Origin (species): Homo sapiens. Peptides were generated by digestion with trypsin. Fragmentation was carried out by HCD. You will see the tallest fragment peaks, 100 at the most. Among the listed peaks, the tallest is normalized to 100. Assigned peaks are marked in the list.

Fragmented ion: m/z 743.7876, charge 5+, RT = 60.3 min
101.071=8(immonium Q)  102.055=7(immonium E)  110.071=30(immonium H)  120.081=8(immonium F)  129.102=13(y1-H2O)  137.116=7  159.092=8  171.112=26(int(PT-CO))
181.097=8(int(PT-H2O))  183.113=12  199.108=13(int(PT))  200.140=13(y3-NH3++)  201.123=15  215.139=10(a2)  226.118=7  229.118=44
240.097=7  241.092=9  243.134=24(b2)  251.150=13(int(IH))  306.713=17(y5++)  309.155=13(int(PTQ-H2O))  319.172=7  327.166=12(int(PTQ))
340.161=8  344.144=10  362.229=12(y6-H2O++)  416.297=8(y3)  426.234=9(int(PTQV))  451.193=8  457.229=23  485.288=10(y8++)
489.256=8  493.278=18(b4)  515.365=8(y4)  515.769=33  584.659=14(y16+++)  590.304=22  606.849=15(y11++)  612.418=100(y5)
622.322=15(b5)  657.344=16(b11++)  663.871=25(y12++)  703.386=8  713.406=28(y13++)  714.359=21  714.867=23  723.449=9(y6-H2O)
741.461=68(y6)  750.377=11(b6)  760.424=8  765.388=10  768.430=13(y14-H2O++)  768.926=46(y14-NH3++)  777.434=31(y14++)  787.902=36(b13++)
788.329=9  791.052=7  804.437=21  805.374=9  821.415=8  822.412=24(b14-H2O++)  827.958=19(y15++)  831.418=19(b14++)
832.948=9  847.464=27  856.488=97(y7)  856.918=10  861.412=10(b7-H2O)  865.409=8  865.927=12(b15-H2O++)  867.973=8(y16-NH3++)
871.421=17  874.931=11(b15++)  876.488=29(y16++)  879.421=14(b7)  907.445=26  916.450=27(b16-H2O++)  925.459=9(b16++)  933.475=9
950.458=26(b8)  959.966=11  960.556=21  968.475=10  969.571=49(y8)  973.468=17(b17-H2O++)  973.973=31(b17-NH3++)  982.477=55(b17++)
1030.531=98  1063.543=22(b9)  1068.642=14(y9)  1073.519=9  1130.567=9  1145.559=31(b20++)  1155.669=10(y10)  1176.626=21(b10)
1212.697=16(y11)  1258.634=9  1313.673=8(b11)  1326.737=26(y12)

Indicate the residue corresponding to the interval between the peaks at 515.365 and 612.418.
The residue matching the gap of 97.053 is proline (P), residue mass 97.053.

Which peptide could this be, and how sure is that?
IEIHEQEAILHNFSSTNPTQVNGSVIDEPVRLK (0.99)
Likely co-fragmented peptide: LDIDPETITWQR (2+, m/z 743.88): b2 = 229.12 | b4 = 457.23 | y3 = 489.26 | y4 = 590.30 | y5 = 703.39 | y6 = 804.44 | y7 = 933.48 | y8 = 1030.53 | y10 = 1258.63